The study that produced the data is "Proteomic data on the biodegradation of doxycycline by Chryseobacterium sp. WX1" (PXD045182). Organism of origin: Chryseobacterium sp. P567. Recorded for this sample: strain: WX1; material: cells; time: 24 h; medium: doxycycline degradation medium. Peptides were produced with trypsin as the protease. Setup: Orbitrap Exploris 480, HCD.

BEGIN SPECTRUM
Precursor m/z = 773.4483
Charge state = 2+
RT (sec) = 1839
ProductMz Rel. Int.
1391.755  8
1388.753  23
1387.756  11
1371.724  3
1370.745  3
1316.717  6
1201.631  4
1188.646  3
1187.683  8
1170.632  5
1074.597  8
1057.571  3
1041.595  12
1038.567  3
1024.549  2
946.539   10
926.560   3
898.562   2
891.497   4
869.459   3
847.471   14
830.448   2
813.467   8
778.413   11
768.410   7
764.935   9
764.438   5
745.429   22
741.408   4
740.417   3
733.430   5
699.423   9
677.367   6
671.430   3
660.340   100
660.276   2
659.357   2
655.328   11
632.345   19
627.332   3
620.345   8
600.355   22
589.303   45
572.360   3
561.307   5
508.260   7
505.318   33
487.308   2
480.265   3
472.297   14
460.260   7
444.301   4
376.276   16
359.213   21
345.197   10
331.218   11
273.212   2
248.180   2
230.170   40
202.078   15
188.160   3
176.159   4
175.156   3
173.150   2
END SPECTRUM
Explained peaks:
230.170,tag ion
505.318,y2
600.355,b3
359.213,b1
376.276,y1
847.471,y5
472.297,b2
331.218,a1
946.539,y6
699.423,b4
764.935,parent-NH3++
620.345,y3
1074.597,y7
1187.683,y8
813.467,b5
733.430,y4
764.438,parent-H2O++
444.301,a2
671.430,a4
1057.571,y7-NH3
572.360,a3
487.308,y2-H2O
830.448,y5-NH3
1024.549,b7-NH3
Ranked matches:
1. [+229.1629]-EIQVNLDEK[+229.1629]: almost certain, 99%
Chemical formula: C62[13C]8H118N14[15N]2O22 | Theoretical neutral mass: 1544.8816 Da | Cleavages seen: 8 of 8
Probably mixed in: [+229.1629]-DYFITGDEK[+229.1629]/2 at m/z 773.41, with b2 508.260, b3 655.328, y4 677.367, b4 768.410, y5 778.413, b5 869.459, y6 891.497, y7 1038.567, y8 1201.631